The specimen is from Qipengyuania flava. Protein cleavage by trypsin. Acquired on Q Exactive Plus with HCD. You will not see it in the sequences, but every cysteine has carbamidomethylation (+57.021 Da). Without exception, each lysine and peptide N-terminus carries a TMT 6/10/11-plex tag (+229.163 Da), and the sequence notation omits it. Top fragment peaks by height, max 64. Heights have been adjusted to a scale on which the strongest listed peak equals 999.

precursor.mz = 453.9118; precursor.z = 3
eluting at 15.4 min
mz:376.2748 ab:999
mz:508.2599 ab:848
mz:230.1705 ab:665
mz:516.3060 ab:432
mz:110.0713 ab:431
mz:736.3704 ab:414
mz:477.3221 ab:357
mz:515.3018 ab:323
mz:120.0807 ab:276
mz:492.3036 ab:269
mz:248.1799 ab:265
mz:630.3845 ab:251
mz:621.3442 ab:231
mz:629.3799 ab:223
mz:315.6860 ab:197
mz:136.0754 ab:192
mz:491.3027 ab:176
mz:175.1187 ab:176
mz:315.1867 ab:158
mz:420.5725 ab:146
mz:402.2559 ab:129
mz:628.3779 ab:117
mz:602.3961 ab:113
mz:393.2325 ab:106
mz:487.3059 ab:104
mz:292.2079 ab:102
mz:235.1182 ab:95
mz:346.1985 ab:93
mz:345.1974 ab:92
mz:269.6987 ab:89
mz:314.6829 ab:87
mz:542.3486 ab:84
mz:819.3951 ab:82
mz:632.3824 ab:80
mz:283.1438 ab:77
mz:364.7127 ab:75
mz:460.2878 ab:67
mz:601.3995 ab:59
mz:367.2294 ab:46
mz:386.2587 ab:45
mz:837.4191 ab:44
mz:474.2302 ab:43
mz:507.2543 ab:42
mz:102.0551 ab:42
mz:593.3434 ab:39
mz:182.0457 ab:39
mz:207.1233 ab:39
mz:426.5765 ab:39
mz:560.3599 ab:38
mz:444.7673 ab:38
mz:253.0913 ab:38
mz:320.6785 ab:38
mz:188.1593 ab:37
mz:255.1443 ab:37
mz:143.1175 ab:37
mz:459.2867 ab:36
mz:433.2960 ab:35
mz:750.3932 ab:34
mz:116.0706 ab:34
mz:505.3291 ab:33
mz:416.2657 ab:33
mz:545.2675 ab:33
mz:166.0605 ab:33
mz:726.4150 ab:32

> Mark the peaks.
376.2748 -> y1 +K, 477.3221 -> y2 +T, 393.2325 -> b1 +Y, 508.2599 -> b2 +D, 621.3442 -> b3 +I, 736.3704 -> b4 +D, 560.3599 -> y3-CH4SO, 593.3434 -> a3, 136.0754 -> imm(Y), 230.1705 -> intact tag

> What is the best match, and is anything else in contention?
YDIDM(ox)TK
Estimated confidence: secure, 99%

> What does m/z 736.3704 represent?
The peak at m/z 736.3704 is assigned to b4, which represents the first 4 residues (YDID), charge 1+.

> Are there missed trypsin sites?
None present.

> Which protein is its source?
NADH-quinone oxidoreductase subunit I (nuoI, A0A222EVE0), residues 94 to 100.

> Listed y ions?
y1 and y2.